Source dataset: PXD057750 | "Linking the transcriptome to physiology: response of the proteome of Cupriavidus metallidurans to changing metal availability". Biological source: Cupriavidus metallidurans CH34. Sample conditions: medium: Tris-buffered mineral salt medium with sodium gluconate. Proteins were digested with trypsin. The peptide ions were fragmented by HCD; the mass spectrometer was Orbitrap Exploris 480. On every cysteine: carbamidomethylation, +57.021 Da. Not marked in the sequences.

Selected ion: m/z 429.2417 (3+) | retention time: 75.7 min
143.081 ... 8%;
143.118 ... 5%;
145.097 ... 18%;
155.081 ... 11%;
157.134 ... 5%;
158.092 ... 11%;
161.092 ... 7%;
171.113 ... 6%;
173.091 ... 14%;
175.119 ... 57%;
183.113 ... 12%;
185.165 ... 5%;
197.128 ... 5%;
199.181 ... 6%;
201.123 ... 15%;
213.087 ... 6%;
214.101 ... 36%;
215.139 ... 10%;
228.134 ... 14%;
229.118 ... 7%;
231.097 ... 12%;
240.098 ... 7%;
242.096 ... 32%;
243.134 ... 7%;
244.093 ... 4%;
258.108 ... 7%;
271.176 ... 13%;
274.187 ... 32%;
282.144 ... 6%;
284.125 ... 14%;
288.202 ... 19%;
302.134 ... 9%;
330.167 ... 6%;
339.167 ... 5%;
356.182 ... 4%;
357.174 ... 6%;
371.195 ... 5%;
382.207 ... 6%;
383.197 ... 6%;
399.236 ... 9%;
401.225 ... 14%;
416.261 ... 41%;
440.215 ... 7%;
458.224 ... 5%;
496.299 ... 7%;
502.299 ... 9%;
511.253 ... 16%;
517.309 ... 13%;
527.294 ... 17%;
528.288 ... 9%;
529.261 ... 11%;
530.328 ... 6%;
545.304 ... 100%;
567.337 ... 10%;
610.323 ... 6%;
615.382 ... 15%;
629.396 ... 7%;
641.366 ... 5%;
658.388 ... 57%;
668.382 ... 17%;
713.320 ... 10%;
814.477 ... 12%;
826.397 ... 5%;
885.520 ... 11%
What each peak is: {"y1": 175.12, "y2": 288.20, "y3": 416.26, "y4": 545.30, "y5": 658.39, "y7": 814.48, "y8": 885.52, "b2": 173.09, "b3": 302.13, "b6": 529.26, "y1-17": 158.09, "y2-17": 271.18, "y3-17": 399.24, "y4-18": 527.29, "y5-17": 641.37, "b2-18": 155.08, "b3-18": 284.13, "b6-18": 511.25, "b7-18": 610.32, "a2": 145.10, "internal VA-28": 143.12, "internal VA": 171.11, "internal EV-28": 201.12, "internal TE-18": 213.09, "internal IE-28": 215.14, "internal VAG": 228.13, "internal EV": 229.12, "internal TE": 231.10, "internal EQ-18": 240.10, "internal IE": 243.13, "internal EQ": 258.11, "internal TEV": 330.17, "internal EVAG": 357.17}
Interpretation: ATEVAGVIEQIR - 99%
Mods: none | Precursor mass error: -0.4 ppm | Intensity explained: 64% | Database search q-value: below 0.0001 | Source protein: Histone-like nucleoid-structuring protein H-NS (Rmet_5562, Q1LBQ5) | Taxon: Cupriavidus metallidurans | Neutral mass: 1284.703 Da | Order not shown by the fragments: A1-T2